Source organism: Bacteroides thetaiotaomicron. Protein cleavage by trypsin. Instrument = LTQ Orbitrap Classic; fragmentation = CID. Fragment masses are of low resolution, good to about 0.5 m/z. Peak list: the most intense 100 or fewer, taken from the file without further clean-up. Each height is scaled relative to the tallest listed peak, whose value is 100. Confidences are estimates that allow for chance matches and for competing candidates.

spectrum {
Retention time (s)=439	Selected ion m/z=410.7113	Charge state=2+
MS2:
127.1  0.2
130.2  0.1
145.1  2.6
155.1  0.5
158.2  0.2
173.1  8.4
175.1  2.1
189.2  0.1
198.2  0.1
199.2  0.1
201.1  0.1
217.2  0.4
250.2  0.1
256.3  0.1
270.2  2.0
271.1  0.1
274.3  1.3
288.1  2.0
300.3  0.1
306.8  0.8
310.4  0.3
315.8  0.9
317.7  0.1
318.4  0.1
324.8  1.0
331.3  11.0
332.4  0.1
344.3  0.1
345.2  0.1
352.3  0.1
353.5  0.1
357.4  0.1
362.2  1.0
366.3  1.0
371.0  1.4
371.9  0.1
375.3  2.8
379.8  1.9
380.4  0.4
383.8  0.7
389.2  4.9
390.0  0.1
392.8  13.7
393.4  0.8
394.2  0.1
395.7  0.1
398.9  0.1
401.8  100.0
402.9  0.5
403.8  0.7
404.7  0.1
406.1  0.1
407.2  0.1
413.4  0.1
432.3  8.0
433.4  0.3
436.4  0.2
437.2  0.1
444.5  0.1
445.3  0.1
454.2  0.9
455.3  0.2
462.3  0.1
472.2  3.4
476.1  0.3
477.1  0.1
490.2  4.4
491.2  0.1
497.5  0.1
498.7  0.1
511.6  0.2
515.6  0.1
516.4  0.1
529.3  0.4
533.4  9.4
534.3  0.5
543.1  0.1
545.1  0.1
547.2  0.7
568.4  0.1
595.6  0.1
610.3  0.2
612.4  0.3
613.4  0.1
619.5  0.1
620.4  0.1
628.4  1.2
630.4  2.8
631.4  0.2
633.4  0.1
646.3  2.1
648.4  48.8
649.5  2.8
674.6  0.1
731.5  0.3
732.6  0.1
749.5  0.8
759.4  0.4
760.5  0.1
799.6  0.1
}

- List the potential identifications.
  {"ATDTTGVR": 0.99}

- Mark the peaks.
  y1: 175.1
y3: 331.3
y4: 432.3
y5: 533.4
y6: 648.4
y7^2: 375.3
b2: 173.1
b3: 288.1
b4: 389.2
b5: 490.2
b7: 646.3
y6-H2O: 630.4
b3-H2O: 270.2
b5-H2O: 472.2
a2: 145.1
p-H2O^2: 401.8
b4 13C: 390.0
y4 13C: 433.4
b5 13C: 491.2
y5 13C: 534.3
y6-H2O 13C: 631.4
y6 13C: 649.5

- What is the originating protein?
  Cell division protein (BatF92_16480, A0A679HFE1), residues 65 to 72; number of other genes with the same peptide: 2.

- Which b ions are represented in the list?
  b2, b3, b4, b5 and b7.